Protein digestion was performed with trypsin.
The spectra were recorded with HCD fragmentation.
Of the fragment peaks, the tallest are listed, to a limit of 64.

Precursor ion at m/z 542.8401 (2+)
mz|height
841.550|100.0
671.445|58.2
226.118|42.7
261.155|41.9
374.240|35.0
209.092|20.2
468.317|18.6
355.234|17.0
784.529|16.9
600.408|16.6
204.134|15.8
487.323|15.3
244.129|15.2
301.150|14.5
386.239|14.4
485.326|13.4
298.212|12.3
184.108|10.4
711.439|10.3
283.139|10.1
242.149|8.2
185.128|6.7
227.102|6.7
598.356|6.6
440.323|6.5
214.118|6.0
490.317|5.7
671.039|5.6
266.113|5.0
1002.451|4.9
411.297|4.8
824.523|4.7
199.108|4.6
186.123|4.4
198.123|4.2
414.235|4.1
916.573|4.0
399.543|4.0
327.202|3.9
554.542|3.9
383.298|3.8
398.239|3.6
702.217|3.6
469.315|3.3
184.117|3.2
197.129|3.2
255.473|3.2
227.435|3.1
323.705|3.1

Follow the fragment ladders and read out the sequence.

The precursor ion (m/z 542.8401, charge 2+) has a neutral mass of 1083.666 Da.

Beginning at water plus a proton (19.018), read the y ions from the C-terminus:
y2 204.134: +185.116 = a gap consistent with G + K
y3 261.155: +57.021 = G
y4 374.240: +113.085 = L/I
y5 487.323: +113.083 = L/I
y6 600.408: +113.085 = L/I
y7 671.445: +71.037 = A
y8 784.529: +113.084 = L/I
y9 841.550: +57.021 = G
MH+ minus the last y ion: 243.12 = a gap consistent with D + K, or R + S

Starting from a proton (1.007), the b series reads from the N-terminus:
b2 244.129: +243.122 = a gap consistent with D + K, or R + S
b3 301.150: +57.021 = G
b4 414.235: +113.085 = L/I
b6 598.356: +184.121 = a gap consistent with A + L/I
b7 711.439: +113.083 = L/I
b8 824.523: +113.084 = L/I
Difference between MH+ less water and the last b ion: 242.14 = a gap consistent with E + L/I, or K + N

Reading, N- to C-terminus: {243.122}GLALLLG{185.116} (unresolved stretches are given as masses). Any L could be I.

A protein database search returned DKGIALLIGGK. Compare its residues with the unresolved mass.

Gap 243.122 -> DK (243.122)
Gap 185.116 -> GK (185.116)
The peptide's calculated mass is 1083.665 Da.

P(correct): 99%
Fragment annotation: y2 +GK at 204.13, y3 +G at 261.16, y4 +I at 374.24, y5 +L at 487.32, y6 +L at 600.41, y7 +A at 671.45, y8 +I at 784.53, y9 +G at 841.55, y10^2+ +K at 485.33, b2 +DK at 244.13, b3 +G at 301.15, b4 +I at 414.24, b6 +AL at 598.36, b7 +L at 711.44, b8 +I at 824.52, y2-H2O at 186.12, b2-H2O at 226.12, b2-NH3 at 227.10, b3-H2O at 283.14, a4 at 386.24, internal-IA at 185.13, internal-GIA at 242.15, internal-IAL at 298.21, internal-GIAL at 355.23, internal-IALL at 411.30